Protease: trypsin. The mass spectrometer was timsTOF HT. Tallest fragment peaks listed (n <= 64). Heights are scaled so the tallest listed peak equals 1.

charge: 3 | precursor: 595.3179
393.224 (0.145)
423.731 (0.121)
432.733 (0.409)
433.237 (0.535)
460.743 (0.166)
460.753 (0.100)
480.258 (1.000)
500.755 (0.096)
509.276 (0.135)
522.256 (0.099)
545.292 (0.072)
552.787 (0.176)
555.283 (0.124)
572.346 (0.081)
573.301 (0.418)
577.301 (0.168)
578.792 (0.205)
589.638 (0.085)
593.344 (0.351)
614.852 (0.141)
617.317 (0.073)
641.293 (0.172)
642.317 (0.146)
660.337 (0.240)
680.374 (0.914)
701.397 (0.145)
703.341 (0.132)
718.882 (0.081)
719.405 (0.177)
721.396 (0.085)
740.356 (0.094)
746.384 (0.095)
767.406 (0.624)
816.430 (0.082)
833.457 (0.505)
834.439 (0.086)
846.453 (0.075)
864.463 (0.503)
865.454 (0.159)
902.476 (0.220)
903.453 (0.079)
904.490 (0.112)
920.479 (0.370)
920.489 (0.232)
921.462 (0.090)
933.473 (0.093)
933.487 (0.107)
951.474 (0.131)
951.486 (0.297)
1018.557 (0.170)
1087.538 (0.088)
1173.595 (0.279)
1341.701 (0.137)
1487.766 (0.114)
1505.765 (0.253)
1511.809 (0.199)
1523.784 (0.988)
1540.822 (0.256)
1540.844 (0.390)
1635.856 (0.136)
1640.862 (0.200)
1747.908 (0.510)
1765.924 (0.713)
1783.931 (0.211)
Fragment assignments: y3 = 393.224 | y8-H2O++ = 423.731 | y8++ = 432.733 | b8++ = 460.743 | y4 = 480.258 | b9-NH3++ = 500.755 | b9++ = 509.276 | b10++ = 552.787 | p-NH3+++ = 589.638 | y5 = 593.344 | y12-H2O++ = 617.317 | y6 = 680.374 | b6-H2O = 701.397 | y13++ = 718.882 | b6 = 719.405 | y7 = 767.406 | b7-NH3 = 816.430 | b7 = 833.457 | y8-H2O = 846.453 | y8 = 864.463 | b8-H2O = 902.476 | b8-NH3 = 903.453 | b8 = 920.479 | y9-H2O = 933.473 | y9 = 951.486 | b10-NH3 = 1087.538 | b11-H2O = 1173.595 | y14-H2O = 1505.765 | y14 = 1523.784 | p = 1783.931
Best match: FISK(cam)SVNSPSSISFAR, more likely than not